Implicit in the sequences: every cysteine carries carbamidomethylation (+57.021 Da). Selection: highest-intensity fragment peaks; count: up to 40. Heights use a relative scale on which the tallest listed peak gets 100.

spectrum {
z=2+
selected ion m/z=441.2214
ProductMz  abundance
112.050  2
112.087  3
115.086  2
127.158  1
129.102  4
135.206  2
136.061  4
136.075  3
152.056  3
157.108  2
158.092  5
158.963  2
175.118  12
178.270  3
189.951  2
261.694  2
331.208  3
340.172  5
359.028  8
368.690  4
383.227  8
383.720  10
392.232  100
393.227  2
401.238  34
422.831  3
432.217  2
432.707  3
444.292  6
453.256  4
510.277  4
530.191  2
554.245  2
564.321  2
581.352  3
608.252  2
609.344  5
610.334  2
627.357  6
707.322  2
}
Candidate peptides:
1) RNS(ph)LGVR (very strong)
Chemical formula: C32H61N14O13P; Calculated monoisotopic mass: 880.4280 Da; Precursor error: +0.3 ppm; Bonds covered: 4 of 6; Order not fixed by the main ion series: R1-S3
Identified fragments: prec-H3PO4^2 = 392.232; y1 = 175.118; y4 = 444.292; y6-H3PO4 = 627.357; b3-H3PO4 = 340.172; b6-H3PO4 = 609.344; y1-NH3 = 158.092; b5-H3PO4 = 510.277; b4-H3PO4 = 453.256; Imm-R-NH3 = 112.087; y3 = 331.208; prec-NH3^2 = 432.707; prec-H2O^2 = 432.217; b6 = 707.322; y1-H2O = 157.108; b5 = 608.252

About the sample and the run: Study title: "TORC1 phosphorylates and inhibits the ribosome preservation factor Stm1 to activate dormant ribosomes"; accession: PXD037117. Species listed for the study: Saccharomyces cerevisiae and Homo sapiens. Experimental condition: extract: phosphopeptides (Fe(III)-IMAC enrichment). Analysis was carried out on Orbitrap Fusion Lumos.